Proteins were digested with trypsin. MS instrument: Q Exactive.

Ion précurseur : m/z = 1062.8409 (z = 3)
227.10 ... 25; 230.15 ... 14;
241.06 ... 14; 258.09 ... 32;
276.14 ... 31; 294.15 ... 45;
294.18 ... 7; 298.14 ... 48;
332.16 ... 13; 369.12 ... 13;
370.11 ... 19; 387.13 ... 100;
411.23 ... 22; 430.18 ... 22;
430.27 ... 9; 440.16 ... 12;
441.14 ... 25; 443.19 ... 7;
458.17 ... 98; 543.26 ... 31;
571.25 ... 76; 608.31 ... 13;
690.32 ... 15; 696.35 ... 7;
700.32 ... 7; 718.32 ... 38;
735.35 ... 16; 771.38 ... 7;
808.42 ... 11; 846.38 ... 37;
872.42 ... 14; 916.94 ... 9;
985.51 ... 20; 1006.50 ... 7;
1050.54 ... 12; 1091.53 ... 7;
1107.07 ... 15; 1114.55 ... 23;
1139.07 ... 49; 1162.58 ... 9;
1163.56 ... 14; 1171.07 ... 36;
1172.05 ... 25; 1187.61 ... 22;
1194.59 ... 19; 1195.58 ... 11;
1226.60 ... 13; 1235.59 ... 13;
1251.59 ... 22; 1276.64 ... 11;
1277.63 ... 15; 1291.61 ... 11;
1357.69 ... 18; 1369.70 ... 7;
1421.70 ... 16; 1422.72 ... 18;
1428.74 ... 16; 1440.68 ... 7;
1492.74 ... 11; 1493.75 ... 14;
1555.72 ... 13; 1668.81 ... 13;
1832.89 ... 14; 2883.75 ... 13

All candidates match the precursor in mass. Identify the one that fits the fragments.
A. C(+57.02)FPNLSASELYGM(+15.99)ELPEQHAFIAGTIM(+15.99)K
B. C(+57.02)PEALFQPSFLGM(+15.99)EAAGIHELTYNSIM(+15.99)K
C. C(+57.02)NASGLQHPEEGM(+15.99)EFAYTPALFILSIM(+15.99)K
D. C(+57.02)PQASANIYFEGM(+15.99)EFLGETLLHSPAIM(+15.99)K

B, sequence C(+57.02)PEALFQPSFLGM(+15.99)EAAGIHELTYNSIM(+15.99)K.

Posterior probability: 99%
Peak annotations: {"387.13": "b3", "458.17": "b4", "571.25": "b5", "1139.07": "y21-64^2+", "298.14": "internal-PEA", "294.15": "y2", "718.32": "b6", "846.38": "b7", "1171.07": "y21^2+", "258.09": "b2", "543.26": "a5", "276.14": "y2-18", "227.10": "internal-PE", "1114.55": "y9", "411.23": "internal-PEAL", "1251.59": "y10", "430.18": "a4", "1187.61": "y10-64", "985.51": "y8", "1421.70": "y12", "230.15": "y2-64", "872.42": "y7", "1832.89": "y17-64", "332.16": "internal-PSF", "608.31": "y5", "369.12": "b3-18", "440.16": "b4-18", "1050.54": "y9-64", "1492.74": "y13", "808.42": "y7-64", "430.27": "y4-64", "700.32": "b6-18", "771.38": "y6"}